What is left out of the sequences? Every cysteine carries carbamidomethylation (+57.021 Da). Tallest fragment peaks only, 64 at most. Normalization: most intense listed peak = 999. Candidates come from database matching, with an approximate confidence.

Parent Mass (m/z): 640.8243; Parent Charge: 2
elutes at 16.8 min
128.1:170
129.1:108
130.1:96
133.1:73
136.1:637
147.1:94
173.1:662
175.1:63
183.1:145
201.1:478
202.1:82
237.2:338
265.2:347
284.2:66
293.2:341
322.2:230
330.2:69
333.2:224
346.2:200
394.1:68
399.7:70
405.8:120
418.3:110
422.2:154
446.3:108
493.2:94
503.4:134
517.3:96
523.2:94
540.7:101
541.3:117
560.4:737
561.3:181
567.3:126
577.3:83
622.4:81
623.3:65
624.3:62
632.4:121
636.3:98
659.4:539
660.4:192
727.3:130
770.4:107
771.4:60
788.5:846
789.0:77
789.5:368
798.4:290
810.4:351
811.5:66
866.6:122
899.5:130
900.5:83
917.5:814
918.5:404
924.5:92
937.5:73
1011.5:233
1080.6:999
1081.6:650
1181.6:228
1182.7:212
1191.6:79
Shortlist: {"VTYEEVGGLGEK": "99%"}
Mass error: +3.5 ppm | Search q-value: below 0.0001 | Organism: Nitrosopumilus maritimus | Precursor neutral mass: 1279.634 Da
Marked peaks: y(1) at 147.1 | y(3) at 333.2 | y(4) at 446.3 | y(5) at 503.4 | y(6) at 560.4 | y(7) at 659.4 | y(7)++ at 330.2 | y(8) at 788.5 | y(9) at 917.5 | y(10) at 1080.6 | y(11) at 1181.6 | b(2) at 201.1 | b(4) at 493.2 | b(5) at 622.4 | y(9)-H2O at 899.5 | b(2)-H2O at 183.1 | b(3)-H2O at 346.2 | a(2) at 173.1 | imm Y at 136.1 | y(6) isotope at 561.3 | y(7) isotope at 660.4 | y(9) isotope at 918.5 | y(10) isotope at 1081.6 | y(11) isotope at 1182.7

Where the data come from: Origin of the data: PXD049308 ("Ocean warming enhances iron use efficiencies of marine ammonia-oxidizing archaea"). The material is from Nitrosopumilus maritimus SCM1. Conditions of this sample: strain: SCM1; material: whole cells; medium: trace metal clean medium with 1 mM ammonia. The sample was digested using trypsin. Instrument for these spectra: Orbitrap Fusion. Fragments were measured at unit resolution, so match them within 0.5 m/z.